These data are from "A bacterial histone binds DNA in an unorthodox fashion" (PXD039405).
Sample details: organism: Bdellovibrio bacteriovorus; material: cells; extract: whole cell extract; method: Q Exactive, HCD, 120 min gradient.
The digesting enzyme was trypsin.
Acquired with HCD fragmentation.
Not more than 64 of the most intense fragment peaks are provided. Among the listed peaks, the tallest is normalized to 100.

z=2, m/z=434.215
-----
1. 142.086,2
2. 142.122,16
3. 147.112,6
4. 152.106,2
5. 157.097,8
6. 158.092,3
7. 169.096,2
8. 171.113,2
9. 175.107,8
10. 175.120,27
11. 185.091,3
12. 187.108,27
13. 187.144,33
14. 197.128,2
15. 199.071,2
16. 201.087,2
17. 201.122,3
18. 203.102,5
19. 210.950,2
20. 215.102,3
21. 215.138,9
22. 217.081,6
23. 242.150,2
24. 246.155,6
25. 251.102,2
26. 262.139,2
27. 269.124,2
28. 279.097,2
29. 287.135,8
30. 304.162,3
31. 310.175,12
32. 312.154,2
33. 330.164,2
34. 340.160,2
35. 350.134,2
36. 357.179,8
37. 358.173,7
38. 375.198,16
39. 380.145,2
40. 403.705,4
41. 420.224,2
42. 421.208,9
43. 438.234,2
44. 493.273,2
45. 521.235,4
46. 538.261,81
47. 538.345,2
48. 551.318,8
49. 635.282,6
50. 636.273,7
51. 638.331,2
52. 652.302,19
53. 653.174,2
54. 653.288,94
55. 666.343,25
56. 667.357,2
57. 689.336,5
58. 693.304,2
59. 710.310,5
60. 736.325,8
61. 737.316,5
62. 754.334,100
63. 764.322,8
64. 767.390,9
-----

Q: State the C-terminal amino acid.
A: Arginine (R)

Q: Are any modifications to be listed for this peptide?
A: No, none.

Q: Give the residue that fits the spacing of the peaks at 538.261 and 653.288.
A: The peaks are 115.027 apart, matching aspartate (D) with residue mass 115.027.

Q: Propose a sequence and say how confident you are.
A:
1. ITDYAER, probability 99%

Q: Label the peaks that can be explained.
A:
y1-NH3: 158.09
y1: 175.12
a2: 187.14
b2-H2O: 197.13
int(TD-H2O): 199.07
int(AE): 201.09
b2: 215.14
int(TD): 217.08
int(DY-CO): 251.10
int(DY): 279.10
y2-NH3: 287.14
y2: 304.16
b3-H2O: 312.15
b3: 330.16
int(DYA): 350.13
y3-NH3: 358.17
y3: 375.20
int(TDY): 380.15
y4-NH3: 521.24
y4: 538.26
y5-H2O: 635.28
y5: 653.29
b6: 693.30
y6-H2O: 736.33
y6-NH3: 737.32
y6: 754.33
Likely co-fragmented peptide: TTDIQYK (2+, m/z 434.72): y1 147.11, b2 203.10, y2 310.18, y3 438.23, y4 551.32, y5 666.34, y6 767.39